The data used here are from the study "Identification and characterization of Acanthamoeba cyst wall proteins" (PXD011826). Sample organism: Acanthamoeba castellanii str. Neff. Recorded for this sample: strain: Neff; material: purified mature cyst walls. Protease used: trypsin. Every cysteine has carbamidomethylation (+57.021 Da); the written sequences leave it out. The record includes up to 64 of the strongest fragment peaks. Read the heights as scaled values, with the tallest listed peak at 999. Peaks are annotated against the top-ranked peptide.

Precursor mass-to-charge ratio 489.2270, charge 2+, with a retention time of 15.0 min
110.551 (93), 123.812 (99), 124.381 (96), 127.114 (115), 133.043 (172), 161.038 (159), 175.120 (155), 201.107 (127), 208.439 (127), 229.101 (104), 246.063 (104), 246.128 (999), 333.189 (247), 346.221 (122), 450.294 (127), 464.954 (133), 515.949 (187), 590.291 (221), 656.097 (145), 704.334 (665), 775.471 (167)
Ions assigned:
  133.043 a1
  175.120 y1
  246.128 a2
  333.189 y3
  590.291 y6
  704.334 y7
Sequence: CLNAADASR - 0.99
Formula: C37H64N14O15S | Monoisotopic mass: 976.4396 Da | Error: -0.2 ppm | Intensity explained: 56% | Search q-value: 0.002 | Protein match: Choice-of-anchor A domain-containing protein (ACA1_157320, L8H9Z6) | Protein's organism: Acanthamoeba castellanii | Neutral mass: 976.439 Da | Peptide ends: one end was not made by the enzyme